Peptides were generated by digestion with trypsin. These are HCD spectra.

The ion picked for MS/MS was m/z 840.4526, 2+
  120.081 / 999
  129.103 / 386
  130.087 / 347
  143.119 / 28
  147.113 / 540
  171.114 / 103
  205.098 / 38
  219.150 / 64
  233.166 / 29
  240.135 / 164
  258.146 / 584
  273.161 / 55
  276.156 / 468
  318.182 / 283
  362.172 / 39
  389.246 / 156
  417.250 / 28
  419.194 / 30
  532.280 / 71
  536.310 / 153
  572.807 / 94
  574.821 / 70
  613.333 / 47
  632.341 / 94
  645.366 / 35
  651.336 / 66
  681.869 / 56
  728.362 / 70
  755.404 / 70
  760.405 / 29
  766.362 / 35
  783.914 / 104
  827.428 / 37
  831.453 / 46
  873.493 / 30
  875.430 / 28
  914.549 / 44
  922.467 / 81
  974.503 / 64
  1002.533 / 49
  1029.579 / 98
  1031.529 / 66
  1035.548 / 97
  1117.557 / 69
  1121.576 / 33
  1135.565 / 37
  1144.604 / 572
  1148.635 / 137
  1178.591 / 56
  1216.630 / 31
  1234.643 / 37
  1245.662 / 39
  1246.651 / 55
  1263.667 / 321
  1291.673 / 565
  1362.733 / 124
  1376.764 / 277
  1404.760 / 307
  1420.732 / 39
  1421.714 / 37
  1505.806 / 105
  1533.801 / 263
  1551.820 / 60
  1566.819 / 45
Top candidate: LGFVDLLRDDFIEK (prob. 99%)
Modifications: none; Molecular formula: C78H122N18O23; Cleavages seen: 13 of 13; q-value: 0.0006; Specificity: one end was not made by the enzyme; Order not fixed by the main ion series: none
Peaks accounted for: 120.081 [imm F] | 258.146 [y2-H2O] | 1144.604 [b10] | 1291.673 [b11] | 147.113 [y1] | 276.156 [y2] | 129.103 [y1-H2O] | 130.087 [y1-NH3] | 1263.667 [y10] | 1404.760 [b12] | 318.182 [b3] | 1376.764 [a12] | 1533.801 [b13] | 536.310 [y4] | 1148.635 [y9] | 1362.733 [y11] | 1505.806 [a13] | 783.914 [y13++] | 171.114 [b2] | 1029.579 [b9] | 1035.548 [y8] | 632.341 [y10++] | 572.807 [b10++] | 922.467 [y7] | 532.280 [b5] | 755.404 [y12++] | 574.821 [y9++] | 651.336 [y5] | 681.869 [y11++] | 831.453 [p-H2O++] | 1566.819 [y13] | 914.549 [b8] | 1245.662 [y10-H2O] | 362.172 [internal FVD] | 205.098 [internal GF] | 645.366 [b6] | 766.362 [y6] | 419.194 [internal GFVD] | 143.119 [a2] | 417.250 [b4]